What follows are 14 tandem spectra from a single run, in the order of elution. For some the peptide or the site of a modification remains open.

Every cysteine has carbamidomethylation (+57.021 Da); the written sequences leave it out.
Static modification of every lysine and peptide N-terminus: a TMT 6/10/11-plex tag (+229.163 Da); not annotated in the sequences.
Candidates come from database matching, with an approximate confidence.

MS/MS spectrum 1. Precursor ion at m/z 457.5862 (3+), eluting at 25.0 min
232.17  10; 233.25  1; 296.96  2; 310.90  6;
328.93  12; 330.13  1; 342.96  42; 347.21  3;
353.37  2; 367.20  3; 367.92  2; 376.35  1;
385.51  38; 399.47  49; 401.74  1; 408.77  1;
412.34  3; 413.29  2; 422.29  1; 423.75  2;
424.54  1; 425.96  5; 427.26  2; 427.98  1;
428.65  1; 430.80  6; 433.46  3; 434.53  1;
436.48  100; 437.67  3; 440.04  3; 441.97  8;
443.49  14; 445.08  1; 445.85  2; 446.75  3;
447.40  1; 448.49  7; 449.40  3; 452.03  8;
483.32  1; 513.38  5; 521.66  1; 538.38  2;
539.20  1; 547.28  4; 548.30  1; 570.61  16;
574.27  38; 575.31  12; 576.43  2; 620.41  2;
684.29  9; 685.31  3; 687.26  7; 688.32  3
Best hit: VAM(ox)HILNN(deam)GR, probability 0.90
Monoisotopic mass: 1369.7339 Da
Mass error: +2.1 ppm
Backbone bonds with an ion: 5 of 9
Order taken from the database: V1-M3, L6-N7, G9-R10
Peak annotations: {"y2": 232.17, "y3": 347.21, "y5": 574.27, "y6": 687.26, "b3": 547.28, "b4": 684.29, "b4++": 342.96, "b5++": 399.47, "b8++": 570.61, "b1 or y3-H2O": 328.93, "b3 iso1": 548.30, "y5 iso1": 575.31, "b4 iso1": 685.31, "y6 iso1": 688.32}

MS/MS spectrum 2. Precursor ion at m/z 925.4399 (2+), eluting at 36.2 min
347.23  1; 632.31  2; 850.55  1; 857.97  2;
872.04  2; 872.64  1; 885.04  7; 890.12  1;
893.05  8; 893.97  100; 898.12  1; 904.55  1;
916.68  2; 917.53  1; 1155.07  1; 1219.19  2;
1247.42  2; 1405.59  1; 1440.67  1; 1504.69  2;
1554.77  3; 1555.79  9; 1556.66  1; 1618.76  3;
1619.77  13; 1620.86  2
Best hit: M(ox)NIN(deam)GQWEGEVNGR, probability 0.40; alternatively M(ox)N(deam)INGQWEGEVNGR, probability 0.15
Positional isomers that this scan does not fully resolve.
Peak annotations (first sequence): {"b10": 1405.59, "b11": 1504.69, "b12": 1618.76}

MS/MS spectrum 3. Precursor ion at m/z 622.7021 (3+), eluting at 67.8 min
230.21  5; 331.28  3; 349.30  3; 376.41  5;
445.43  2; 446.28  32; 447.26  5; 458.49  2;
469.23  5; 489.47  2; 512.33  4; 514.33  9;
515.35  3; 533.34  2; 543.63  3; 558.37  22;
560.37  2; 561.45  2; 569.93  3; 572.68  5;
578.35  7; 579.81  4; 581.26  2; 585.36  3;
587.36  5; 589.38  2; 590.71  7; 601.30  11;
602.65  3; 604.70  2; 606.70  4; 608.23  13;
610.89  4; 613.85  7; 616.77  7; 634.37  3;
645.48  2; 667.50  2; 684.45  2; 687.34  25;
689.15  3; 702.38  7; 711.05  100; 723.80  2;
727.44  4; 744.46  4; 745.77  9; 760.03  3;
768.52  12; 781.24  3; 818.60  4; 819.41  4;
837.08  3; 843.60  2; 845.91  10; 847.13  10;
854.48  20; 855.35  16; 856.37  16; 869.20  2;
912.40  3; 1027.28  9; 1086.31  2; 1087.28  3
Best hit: TN(deam)STFNQVVLKR, probability 0.99
Monoisotopic mass: 1865.0776 Da
Mass error: +3.7 ppm
Backbone bonds with an ion: 7 of 11
Order taken from the database: F5-Q7, L10-R12
Peak annotations: {"y3": 645.48, "y4": 744.46, "y5": 843.60, "y9++": 667.50, "y10++": 711.05, "y11++": 768.52, "b1": 331.28, "b2": 446.28, "b3": 533.34, "b4": 634.37, "y2-H2O": 514.33, "b2 iso1": 447.26, "y2-H2O iso1": 515.35}

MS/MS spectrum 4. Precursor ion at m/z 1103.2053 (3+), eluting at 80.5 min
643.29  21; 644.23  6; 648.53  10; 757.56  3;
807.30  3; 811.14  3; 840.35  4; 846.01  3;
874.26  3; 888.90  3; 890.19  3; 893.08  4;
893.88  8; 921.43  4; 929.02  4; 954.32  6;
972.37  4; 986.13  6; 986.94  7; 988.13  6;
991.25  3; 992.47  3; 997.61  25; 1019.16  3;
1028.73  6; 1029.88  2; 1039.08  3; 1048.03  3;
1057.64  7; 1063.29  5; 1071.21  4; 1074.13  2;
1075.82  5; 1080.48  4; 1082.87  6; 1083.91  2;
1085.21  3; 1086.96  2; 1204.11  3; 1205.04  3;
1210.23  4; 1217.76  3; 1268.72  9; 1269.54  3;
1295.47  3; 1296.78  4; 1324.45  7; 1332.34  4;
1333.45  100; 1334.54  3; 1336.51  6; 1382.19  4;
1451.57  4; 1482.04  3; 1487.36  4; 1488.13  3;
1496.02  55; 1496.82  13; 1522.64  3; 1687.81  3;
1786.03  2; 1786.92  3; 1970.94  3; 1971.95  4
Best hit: KGPVPAATNGCTGDAN(deam)GHLQEEPPMPTT picked at isotope +1, probability 0.20; alternatively KGPVPAATN(deam)GCTGDANGHLQEEPPMPTT picked at isotope +1, probability 0.20
Peak annotations (first sequence): {"y6": 643.29, "y12": 1336.51, "y13": 1451.57, "y14": 1522.64, "b4": 840.35, "b14++": 893.08, "b16": 1970.94, "b16++": 986.13, "b18++": 1082.87, "b25+++ or y19-H2O++": 997.61, "b16 iso1": 1971.95}

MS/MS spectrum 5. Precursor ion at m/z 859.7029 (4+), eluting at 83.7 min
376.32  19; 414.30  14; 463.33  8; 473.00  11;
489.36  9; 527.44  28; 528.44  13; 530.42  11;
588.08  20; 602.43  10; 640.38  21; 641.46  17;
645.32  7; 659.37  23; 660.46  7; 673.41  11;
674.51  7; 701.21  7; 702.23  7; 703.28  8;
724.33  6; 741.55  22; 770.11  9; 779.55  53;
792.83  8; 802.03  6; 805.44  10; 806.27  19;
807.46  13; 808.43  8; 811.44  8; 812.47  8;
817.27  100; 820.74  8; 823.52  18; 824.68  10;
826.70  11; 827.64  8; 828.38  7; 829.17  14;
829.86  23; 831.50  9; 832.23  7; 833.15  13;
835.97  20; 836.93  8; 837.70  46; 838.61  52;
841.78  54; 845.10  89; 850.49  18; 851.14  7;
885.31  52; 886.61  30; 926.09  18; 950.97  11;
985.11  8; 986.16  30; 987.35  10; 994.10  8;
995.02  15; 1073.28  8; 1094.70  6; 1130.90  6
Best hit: NKQDDDLNCEPLSPHNITPEPVSK picked at isotope +1, probability 0.95
Monoisotopic mass: 3433.7756 Da
Backbone bonds with an ion: 12 of 23
Order taken from the database: N1-D4, L7-L12, P14-H15, P19-E20, P21-V22
Peak annotations: {"y1": 376.32, "y2": 463.33, "y4": 659.37, "y6": 885.31, "y11++": 724.33, "y18++": 1130.90, "y19+++": 792.83, "b4++": 473.00, "b5++": 530.42, "b12++": 950.97, "b15+++": 741.55, "b16+++": 779.55, "b17+++": 817.27, "b3-H2O": 811.44, "a2": 673.41, "y4 iso1": 660.46}

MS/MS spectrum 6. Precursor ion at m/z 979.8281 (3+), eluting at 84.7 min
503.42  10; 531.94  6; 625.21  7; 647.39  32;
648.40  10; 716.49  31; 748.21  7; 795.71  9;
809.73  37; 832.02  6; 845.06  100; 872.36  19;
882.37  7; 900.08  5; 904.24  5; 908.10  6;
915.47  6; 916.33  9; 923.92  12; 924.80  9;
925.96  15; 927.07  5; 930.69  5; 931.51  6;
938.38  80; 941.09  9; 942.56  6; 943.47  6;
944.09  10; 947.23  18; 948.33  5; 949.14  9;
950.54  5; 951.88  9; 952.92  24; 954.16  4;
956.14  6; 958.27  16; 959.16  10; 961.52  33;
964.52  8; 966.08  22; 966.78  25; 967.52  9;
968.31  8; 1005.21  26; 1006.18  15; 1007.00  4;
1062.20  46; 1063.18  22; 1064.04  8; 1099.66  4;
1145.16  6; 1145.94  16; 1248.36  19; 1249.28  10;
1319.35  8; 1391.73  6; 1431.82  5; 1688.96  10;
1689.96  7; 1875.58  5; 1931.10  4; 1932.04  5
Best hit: KGGPGSECAEWAWGPCTPSSK picked at isotope +1, probability 0.90
Monoisotopic mass: 2935.4565 Da
Backbone bonds with an ion: 9 of 20
Order taken from the database: K1-S6, E7-E10, P18-K21
Peak annotations: {"y4": 647.39, "y5": 748.21, "y6": 908.10, "y7": 1005.21, "y7++": 503.42, "y8": 1062.20, "y9": 1248.36, "y10": 1319.35, "b6": 942.56, "b10++": 716.49, "b11++": 809.73, "b12++": 845.06, "b13++": 938.38, "b14++": 966.78, "b17++": 1145.94, "y4 iso1": 648.40, "y7 iso1": 1006.18, "y8 iso1": 1063.18, "y9 iso1": 1249.28}

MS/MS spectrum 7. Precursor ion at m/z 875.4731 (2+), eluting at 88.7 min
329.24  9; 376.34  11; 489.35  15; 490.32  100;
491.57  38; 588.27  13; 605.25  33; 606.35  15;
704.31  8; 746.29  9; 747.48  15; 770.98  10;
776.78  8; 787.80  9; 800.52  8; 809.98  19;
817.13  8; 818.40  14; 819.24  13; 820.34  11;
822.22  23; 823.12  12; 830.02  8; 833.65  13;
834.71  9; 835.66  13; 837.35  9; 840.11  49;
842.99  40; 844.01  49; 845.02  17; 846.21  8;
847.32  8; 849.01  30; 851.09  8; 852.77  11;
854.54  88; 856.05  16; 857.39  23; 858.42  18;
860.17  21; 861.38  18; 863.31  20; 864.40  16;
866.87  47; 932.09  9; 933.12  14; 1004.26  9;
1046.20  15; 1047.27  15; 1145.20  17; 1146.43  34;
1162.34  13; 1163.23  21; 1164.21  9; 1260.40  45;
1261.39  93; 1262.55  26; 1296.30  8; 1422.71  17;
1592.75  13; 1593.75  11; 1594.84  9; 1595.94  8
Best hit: VCVGTWNVN(deam)GGK, probability 0.99
Monoisotopic mass: 1748.9285 Da
Mass error: +1.8 ppm
Backbone bonds with an ion: 9 of 11
Order taken from the database: G4-T5
Peak annotations: {"y1": 376.34, "y3": 490.32, "y4": 605.25, "y5": 704.31, "y6": 818.40, "y7": 1004.26, "y9": 1162.34, "y10": 1261.39, "b1": 329.24, "b3": 588.27, "b5": 746.29, "b7": 1046.20, "b9": 1260.40, "y4 iso1": 606.35, "y10 iso1": 1262.55}

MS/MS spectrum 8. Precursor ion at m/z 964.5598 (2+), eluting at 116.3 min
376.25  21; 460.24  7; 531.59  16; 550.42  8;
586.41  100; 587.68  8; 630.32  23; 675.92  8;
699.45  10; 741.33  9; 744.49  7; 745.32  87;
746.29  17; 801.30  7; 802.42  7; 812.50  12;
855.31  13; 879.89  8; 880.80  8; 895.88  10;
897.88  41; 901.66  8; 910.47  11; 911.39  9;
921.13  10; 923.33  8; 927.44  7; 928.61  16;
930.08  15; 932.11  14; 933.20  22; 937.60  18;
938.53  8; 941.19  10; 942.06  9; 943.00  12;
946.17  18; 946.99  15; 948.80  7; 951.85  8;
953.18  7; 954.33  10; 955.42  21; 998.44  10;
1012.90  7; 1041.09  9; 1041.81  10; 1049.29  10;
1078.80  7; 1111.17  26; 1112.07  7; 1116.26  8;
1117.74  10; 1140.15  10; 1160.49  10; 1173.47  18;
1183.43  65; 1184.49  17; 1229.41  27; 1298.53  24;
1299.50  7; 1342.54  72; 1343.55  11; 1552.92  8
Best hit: ETAVN(deam)GQGELIPLK, probability 0.95
Monoisotopic mass: 1927.1032 Da
Mass error: +1.0 ppm
Backbone bonds with an ion: 9 of 13
Order taken from the database: E1-T2, A3-V4, G8-E9, P12-L13
Peak annotations: {"y1": 376.25, "y3": 586.41, "y4": 699.45, "y5": 812.50, "y7": 998.44, "y9": 1183.43, "y10": 1298.53, "b2": 460.24, "b4": 630.32, "b5": 745.32, "b6": 802.42, "b10": 1229.41, "b11": 1342.54, "precursor-H2O++": 955.42, "b5 iso1": 746.29, "y9 iso1": 1184.49, "y10 iso1": 1299.50, "b11 iso1": 1343.55}

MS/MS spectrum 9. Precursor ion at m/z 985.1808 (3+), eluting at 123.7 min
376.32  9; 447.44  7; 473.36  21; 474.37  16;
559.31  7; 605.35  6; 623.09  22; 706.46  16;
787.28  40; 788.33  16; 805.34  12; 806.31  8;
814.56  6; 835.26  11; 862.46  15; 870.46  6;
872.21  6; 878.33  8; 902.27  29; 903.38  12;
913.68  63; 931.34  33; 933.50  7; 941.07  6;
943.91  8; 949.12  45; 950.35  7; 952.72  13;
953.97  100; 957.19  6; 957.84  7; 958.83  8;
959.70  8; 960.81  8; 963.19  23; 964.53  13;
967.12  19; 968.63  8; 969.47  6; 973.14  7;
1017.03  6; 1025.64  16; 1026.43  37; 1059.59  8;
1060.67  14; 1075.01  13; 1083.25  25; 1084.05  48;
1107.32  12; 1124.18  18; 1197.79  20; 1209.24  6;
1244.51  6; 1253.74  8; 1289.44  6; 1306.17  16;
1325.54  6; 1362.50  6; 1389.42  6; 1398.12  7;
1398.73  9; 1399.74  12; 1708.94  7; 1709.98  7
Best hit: LSELDDRADALQAGASQFETSAAK picked at isotope +1, probability 0.80
Peak annotations: {"y1": 376.32, "y2": 447.44, "y4": 605.35, "y5": 706.46, "y6": 835.26, "y11": 1325.54, "y15": 1708.94, "y18++": 1026.43, "y19++": 1084.05, "b3": 559.31, "b5": 787.28, "b6": 902.27, "b9++": 623.09, "b13++": 814.56, "b15++": 878.33, "b18++": 1059.59, "b19++": 1124.18, "b23++": 1289.44, "y7-H2O": 964.53, "y18-H2O++": 1017.03, "b13-H2O++": 805.34, "b21-H2O++": 1209.24, "y19-NH3++ or y19-H2O++": 1075.01, "y21++ or y9": 1197.79, "b5 iso1": 788.33, "b6 iso1": 903.38, "y15 iso1": 1709.98}

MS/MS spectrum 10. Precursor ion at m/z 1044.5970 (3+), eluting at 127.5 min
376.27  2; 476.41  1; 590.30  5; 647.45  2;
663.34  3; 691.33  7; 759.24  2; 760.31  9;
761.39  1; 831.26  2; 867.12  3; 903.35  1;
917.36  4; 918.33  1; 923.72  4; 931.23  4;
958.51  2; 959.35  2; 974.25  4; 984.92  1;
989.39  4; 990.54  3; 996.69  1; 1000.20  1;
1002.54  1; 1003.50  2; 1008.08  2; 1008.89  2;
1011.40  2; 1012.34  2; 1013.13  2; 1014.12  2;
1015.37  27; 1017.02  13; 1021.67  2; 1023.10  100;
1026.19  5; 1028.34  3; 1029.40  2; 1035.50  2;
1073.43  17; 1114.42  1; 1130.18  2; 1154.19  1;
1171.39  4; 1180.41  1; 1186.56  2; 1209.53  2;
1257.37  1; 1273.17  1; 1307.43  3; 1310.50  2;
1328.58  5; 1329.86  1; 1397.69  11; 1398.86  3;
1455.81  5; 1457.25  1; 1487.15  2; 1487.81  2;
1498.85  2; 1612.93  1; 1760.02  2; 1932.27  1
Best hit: KGDSSAEELKLATQLTGPVM(ox)PVR picked at isotope +1, probability 0.65; alternatively KGDSSAEELKLATQLTGPVMP(ox)VR picked at isotope +1, probability 0.10
Positional isomers that this scan does not fully resolve.
Peak annotations (first sequence): {"b3": 759.24, "b10++": 867.12, "b11++": 923.72, "b14++": 1073.43, "b15++": 1130.18, "b17++": 1209.53, "b19++": 1307.43}

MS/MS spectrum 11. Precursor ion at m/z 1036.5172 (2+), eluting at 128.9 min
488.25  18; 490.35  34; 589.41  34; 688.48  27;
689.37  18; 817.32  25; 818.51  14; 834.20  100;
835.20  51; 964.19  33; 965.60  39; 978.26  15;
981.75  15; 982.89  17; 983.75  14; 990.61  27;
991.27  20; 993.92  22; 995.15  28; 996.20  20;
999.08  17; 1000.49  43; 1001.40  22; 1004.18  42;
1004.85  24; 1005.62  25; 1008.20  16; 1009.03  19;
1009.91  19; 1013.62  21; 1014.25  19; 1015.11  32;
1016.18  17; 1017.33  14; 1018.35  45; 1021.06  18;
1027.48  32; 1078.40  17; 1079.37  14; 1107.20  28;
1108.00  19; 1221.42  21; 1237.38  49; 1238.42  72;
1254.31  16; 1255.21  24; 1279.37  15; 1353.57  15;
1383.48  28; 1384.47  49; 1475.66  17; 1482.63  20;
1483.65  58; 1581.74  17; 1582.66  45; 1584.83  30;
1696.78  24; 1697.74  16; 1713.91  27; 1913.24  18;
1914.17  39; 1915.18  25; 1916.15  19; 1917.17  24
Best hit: EEACDCLFEVVNK picked at isotope +1, probability 0.80; alternatively EEACDCLFEVVN(deam)K, probability 0.20
The extra dalton could be deamidation or an isotope peak.
Peak annotations (first sequence): {"y2": 490.35, "y3": 589.41, "y4": 688.48, "y5": 817.32, "y6": 964.19, "y8": 1237.38, "b2": 488.25, "b5": 834.20, "b7": 1107.20, "b8": 1254.31, "b9": 1383.48, "b10": 1482.63, "b11": 1581.74, "y5 iso1": 818.51, "b5 iso1": 835.20, "b7 iso1": 1108.00}

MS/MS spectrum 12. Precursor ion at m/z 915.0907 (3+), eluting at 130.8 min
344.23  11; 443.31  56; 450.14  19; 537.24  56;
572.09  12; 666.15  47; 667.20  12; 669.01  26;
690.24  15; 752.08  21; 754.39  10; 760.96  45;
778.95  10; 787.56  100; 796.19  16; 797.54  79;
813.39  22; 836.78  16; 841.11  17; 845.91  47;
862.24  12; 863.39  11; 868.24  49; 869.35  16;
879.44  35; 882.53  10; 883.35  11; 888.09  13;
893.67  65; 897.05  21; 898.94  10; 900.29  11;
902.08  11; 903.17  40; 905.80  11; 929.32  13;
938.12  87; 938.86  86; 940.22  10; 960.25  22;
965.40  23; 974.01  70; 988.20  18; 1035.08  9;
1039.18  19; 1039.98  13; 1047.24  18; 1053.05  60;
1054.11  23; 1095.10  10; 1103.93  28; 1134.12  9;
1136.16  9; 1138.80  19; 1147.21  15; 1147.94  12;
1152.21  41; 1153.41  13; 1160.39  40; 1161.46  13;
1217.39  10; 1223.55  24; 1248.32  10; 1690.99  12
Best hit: LVVGTYDSSNASDSEFSDFETSR picked at isotope +1, probability 0.75
Peak annotations: {"y6": 754.39, "y8": 988.20, "y14++": 796.19, "y16++": 883.35, "b11++": 669.01, "b14++": 813.39, "b13-H2O++": 760.96}

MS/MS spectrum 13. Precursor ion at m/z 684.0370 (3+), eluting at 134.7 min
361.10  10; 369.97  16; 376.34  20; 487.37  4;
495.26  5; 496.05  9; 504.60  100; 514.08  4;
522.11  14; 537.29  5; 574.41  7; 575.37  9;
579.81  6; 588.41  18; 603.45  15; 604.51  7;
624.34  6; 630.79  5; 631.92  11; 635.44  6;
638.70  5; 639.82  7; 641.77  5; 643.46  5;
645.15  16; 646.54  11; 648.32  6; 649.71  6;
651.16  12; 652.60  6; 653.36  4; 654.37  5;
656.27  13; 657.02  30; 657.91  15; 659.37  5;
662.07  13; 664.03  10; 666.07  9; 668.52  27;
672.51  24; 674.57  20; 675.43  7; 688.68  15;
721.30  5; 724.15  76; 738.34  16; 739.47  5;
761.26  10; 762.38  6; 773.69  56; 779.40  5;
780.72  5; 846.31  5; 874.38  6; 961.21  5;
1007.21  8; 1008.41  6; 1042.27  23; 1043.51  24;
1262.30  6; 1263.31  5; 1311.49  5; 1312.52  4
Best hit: AVHSN(deam)PGDPALWSLLSR, probability 0.90
Monoisotopic mass: 2049.0846 Da
Mass error: +2.2 ppm
Backbone bonds with an ion: 7 of 16
Order taken from the database: A1-H3, P6-D8, P9-A10, S13-R17
Peak annotations: {"y5": 575.37, "y6": 761.26, "y7": 874.38, "y9++": 522.11, "y12++": 656.27, "b3": 537.29, "b4": 624.34, "b8++": 504.60, "b11++": 645.15, "b12++": 738.34, "b5-H2O": 721.30, "b13-NH3++": 773.69, "y6 iso1": 762.38}

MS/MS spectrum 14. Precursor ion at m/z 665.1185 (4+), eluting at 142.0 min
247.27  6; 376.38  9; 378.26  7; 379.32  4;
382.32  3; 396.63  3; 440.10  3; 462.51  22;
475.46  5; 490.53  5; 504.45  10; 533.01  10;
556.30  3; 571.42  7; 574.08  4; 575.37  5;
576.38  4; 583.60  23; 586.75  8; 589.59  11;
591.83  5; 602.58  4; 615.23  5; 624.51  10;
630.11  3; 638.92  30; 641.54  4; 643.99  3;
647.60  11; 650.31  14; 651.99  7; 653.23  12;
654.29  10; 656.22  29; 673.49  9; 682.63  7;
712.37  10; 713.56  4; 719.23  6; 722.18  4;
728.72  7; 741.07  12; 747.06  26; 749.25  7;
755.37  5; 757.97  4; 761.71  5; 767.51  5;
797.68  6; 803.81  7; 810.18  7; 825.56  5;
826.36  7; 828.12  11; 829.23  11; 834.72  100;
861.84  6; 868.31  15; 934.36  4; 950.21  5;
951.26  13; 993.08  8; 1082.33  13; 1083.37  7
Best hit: unassigned

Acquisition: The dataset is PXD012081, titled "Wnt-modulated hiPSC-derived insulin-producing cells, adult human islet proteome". organism=Homo sapiens. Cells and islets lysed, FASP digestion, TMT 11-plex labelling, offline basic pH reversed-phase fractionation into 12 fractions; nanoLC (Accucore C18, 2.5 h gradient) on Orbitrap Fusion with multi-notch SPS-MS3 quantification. Conditions of this sample: run type: fraction series; material: hiPSC-derived pancreatic endocrine cells and adult pancreatic islets (mixed in TMT pool); extract: basic pH reversed-phase peptide fraction. The digest was prepared with trypsin. The measurements used Orbitrap Fusion as the mass spectrometer and CID for fragmentation. Fragment tolerance: 0.5 m/z.